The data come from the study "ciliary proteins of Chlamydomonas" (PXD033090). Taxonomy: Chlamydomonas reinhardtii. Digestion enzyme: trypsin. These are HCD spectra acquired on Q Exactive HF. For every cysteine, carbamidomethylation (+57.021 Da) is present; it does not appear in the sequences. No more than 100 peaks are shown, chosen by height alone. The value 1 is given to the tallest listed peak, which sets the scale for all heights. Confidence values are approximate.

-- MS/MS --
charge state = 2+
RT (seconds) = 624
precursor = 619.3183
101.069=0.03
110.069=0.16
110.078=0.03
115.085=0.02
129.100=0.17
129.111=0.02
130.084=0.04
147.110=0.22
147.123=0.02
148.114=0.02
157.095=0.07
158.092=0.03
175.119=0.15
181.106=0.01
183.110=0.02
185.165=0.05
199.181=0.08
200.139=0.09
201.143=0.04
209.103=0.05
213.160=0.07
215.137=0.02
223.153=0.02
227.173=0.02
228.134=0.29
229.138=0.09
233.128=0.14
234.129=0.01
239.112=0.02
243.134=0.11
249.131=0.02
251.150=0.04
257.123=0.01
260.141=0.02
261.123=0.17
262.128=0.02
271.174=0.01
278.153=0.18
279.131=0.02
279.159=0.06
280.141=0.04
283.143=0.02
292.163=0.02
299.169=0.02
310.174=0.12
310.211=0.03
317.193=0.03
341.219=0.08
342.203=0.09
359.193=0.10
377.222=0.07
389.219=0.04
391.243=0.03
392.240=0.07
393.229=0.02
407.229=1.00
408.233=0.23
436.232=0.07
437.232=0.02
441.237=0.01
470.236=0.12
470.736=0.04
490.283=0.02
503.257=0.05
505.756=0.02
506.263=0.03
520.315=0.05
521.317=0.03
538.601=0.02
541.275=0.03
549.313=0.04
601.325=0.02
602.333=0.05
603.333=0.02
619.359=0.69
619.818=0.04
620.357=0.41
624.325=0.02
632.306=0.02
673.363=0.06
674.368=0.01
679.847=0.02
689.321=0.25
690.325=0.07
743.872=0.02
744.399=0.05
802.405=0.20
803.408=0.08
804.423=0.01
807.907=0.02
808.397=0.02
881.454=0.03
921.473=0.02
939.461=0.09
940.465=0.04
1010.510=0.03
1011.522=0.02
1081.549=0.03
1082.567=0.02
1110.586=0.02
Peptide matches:
* GVAAHLGEGEAAR	99%
Formula: C51H84N18O18
Theoretical neutral mass: 1236.6211 Da
Error: +0.8 ppm
Share of listed intensity explained: 36%
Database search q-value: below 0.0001
Neutral mass: 1236.622 Da
Annotated peaks:
- y1, 175.119
- y3, 317.193
- y5, 503.257
- y6, 632.306
- y7, 689.321
- y8, 802.405
- y9, 939.461
- y9^2, 470.236
- y10, 1010.510
- y10^2, 505.756
- y11, 1081.549
- y11^2, 541.275
- b2, 157.095
- b3, 228.134
- b4, 299.169
- b5, 436.232
- b6, 549.313
- y1-17, 158.092
- b8-18^2, 359.193
- a2, 129.100
- a3, 200.139
- a4, 271.174
- a5, 408.233
- a6, 521.317
- int(AAH), 280.141
- immonium H, 110.069
- b3 isotope, 229.138
- b5 isotope, 437.232
- y9^2 isotope, 470.736
- y7 isotope, 690.325
- y8 isotope, 803.408
- y9 isotope, 940.465